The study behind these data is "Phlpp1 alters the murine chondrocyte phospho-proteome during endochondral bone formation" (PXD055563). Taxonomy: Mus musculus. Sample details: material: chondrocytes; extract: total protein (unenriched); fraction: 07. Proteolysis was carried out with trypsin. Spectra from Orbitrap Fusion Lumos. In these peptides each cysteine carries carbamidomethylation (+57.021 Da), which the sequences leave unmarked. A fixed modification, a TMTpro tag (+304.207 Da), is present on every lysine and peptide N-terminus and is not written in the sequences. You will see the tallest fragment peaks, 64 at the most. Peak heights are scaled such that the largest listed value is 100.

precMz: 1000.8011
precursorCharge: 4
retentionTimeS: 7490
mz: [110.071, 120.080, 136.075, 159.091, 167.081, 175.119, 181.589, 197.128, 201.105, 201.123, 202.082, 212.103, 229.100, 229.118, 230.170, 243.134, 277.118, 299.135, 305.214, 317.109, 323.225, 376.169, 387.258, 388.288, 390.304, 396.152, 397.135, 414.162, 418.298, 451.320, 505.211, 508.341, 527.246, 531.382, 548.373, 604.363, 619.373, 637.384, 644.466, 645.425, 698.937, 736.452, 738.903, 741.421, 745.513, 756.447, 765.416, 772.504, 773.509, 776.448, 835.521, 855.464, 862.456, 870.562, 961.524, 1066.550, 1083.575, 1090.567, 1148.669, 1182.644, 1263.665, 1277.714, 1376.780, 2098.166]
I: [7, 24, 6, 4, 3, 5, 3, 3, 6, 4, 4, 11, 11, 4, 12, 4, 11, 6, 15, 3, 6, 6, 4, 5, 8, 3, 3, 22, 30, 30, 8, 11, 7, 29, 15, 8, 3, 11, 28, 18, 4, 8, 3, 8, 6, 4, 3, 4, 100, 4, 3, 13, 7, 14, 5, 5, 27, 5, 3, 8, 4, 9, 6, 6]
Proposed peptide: LLLEPMFEVPNSDIVCVEVDKEVVEGK (99%)
PTMs: only the fixed ones
Formula: C161[13C]21H298N34[15N]6O54S2
Matched intensity: 70%
Source protein: ATP-dependent clpX-like chaperone, mitochondrial (Clpx, Q9JHS4)
Residues: 572-598
Order taken from the database: M6-F7, P10-I14, V15-V19, K21-E22
Identified fragments:
  120.080 imm F
  197.128 int VP
  201.105 int PM-CO
  201.123 int EV-CO
  202.082 int NS
  212.103 int PN
  229.100 int PM
  229.118 int EV
  243.134 int LE
  277.118 int FE
  299.135 int PNS
  305.214 whole tag
  317.109 int NSD
  376.169 int PMF
  390.304 a(1)
  414.162 int PNSD
  418.298 b(1)
  451.320 y(1)
  505.211 int EPMF
  508.341 y(2)
  527.246 int PNSDI
  531.382 b(2)
  619.373 y(3)-H2O
  637.384 y(3)
  644.466 b(3)
  698.937 y(7)^2
  736.452 y(4)
  745.513 a(4)
  756.447 y(8)^2
  773.509 b(4)
  776.448 int EVDK
  835.521 y(5)
  870.562 b(5)
  1148.669 b(7)
  1277.714 b(8)
  1376.780 b(9)
  2098.166 y(13)